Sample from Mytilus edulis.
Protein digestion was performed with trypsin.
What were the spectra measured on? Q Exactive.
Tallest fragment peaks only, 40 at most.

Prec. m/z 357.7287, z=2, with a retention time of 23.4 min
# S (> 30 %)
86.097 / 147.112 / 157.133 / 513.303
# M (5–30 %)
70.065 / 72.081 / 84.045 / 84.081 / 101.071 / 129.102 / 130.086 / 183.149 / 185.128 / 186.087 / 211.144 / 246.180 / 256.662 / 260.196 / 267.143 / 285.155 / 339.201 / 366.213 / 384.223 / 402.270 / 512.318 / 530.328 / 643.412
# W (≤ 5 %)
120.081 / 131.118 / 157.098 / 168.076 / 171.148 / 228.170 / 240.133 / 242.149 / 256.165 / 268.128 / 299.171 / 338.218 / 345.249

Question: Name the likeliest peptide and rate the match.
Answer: {"ALQGVVK": "99%"}

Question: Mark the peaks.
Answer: [(157.13, "a2"), (86.10, "imm L/I"), (147.11, "y1"), (513.30, "y5-NH3"), (72.08, "imm V"), (246.18, "y2"), (285.16, "QGV internal"), (530.33, "y5"), (402.27, "y4"), (129.10, "y1-H2O"), (101.07, "imm Q"), (185.13, "b2"), (130.09, "y1-NH3"), (84.08, "imm K-NH3"), (84.05, "imm Q-NH3"), (384.22, "QGVV internal"), (186.09, "QG internal"), (643.41, "y6"), (157.10, "GV internal"), (242.15, "LQ internal"), (228.17, "y2-H2O"), (345.25, "y3"), (299.17, "LQG internal"), (256.17, "GVV internal")]

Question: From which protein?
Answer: PDIA6 (MEDL_3784, A0A8S3Q0E7), residues 108 to 114.